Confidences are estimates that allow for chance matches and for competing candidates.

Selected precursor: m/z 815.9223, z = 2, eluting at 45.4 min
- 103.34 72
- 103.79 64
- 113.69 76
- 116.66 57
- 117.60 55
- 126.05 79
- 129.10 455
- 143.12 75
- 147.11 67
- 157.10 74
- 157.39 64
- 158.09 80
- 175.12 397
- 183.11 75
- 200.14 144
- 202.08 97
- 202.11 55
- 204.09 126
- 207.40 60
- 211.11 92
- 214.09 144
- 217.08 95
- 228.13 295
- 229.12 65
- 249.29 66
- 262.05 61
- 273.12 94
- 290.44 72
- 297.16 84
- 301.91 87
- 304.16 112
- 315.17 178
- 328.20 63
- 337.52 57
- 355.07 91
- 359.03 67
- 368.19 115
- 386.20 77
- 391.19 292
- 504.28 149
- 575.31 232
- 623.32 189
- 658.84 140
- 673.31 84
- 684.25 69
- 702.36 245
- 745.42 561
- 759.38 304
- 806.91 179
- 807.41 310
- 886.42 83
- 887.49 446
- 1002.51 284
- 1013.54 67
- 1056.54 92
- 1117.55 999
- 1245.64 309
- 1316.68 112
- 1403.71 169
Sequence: INSAKDDAAGLAISER
Probability: 99%
Other contenders: -
PTMs: none
Formula: C67H115N21O26
Precursor error: -1.3 ppm
Bond coverage: 13 of 15
Peaks accounted for: y1-NH3 (158.09) | y1 (175.12) | a2 (200.14) | int. NS (202.08) | b2-NH3 (211.11) | int. SE (217.08) | b2 (228.13) | int. NSA (273.12) | b3-H2O (297.16) | y2 (304.16) | b3 (315.17) | b4-H2O (368.19) | b4 (386.20) | y3 (391.19) | y4 (504.28) | y5 (575.31) | y12++ (623.32) | y13++ (658.84) | y14++ (702.36) | y7 (745.42) | y15++ (759.38) | prec-H2O++ (806.91) | prec-NH3++ (807.41) | b9 (886.42) | y9 (887.49) | y10 (1002.51) | b11 (1056.54) | y11 (1117.55) | y12 (1245.64) | y13 (1316.68) | y14 (1403.71)

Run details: Proteolysis: trypsin. The mass spectrometer was Q Exactive HF.